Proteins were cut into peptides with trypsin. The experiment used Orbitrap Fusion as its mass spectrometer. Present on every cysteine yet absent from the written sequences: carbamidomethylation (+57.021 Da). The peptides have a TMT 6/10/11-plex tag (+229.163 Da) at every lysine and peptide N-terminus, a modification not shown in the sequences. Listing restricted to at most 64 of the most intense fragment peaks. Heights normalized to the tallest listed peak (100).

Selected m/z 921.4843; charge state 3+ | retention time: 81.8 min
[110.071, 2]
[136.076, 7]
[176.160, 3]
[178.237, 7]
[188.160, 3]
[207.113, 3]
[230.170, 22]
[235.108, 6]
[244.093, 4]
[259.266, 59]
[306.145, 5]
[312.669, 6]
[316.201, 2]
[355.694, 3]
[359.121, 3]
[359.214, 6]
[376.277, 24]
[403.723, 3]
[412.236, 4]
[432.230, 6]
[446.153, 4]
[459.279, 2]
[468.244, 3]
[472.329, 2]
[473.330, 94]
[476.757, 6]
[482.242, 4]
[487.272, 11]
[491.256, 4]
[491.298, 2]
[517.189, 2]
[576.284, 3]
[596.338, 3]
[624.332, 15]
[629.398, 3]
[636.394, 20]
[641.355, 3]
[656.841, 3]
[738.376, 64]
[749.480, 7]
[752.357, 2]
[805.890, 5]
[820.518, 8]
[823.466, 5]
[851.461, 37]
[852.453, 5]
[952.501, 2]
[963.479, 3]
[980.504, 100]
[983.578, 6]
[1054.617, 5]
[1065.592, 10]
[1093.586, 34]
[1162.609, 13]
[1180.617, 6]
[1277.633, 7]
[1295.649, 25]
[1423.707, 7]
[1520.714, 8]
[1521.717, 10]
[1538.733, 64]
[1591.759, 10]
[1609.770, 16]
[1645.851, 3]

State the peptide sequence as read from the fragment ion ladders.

The precursor appears at m/z 921.4843 with charge 3+; its neutral mass is 2761.431 Da.

y series, reading in from the C-terminus, initial value water plus a proton (19.018):
y1 376.277: +357.259 = K(+229.16)
y2 473.330: +97.053 = P
y3 636.394: +163.064 = Y
y4 749.480: +113.086 = L/I
y5 820.518: +71.038 = A
y6 983.578: +163.060 = Y
y7 1054.617: +71.039 = A
From the last y ion to the whole peptide (MH+): 1707.82 = a gap, not read here

From a start of one proton (1.007), the b ions read from the N-terminal end:
b1 359.214: +358.207 = E with the terminal +229.16
b2 487.272: +128.058 = Q
b3 624.332: +137.060 = H
b4 738.376: +114.044 = N
b5 851.461: +113.085 = L/I
b6 980.504: +129.043 = E
b7 1093.586: +113.082 = L/I
b8 1180.617: +87.031 = S
b9 1295.649: +115.032 = D
b10 1423.707: +128.058 = Q
b11 1538.733: +115.026 = D
b12 1609.770: +71.037 = A

The complement of y 1054.617 lies 99.06 from b 1609.770: V

Peptide match EQHNLEISDQDAVAYALYPK; calc. mass 2761.433 Da. The steps do not tell L from I, so the letters chosen there are not shown by the ladders.

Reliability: very high, 99%
Peak assignments:
y1	376.277
y2	473.330
y3	636.394
y4	749.480
y5	820.518
y6	983.578
y7	1054.617
b1	359.214
b2	487.272
b3	624.332
b3++	312.669
b4	738.376
b5	851.461
b6	980.504
b7	1093.586
b8	1180.617
b9	1295.649
b10	1423.707
b11	1538.733
b12	1609.770
b6-NH3	963.479
b6-NH3++	482.242
b8-H2O	1162.609
b9-H2O	1277.633
b11-H2O	1520.714
b11-NH3	1521.717
b12-H2O	1591.759
a2	459.279
a3	596.338
a5	823.466
a6	952.501
a7	1065.592
int. AY-CO	207.113
int. AY	235.108
int. DQ	244.093
int. AYA	306.145
int. DQD	359.121
int. SDQD	446.153
imm H	110.071
imm Y	136.076
cleaved tag	230.170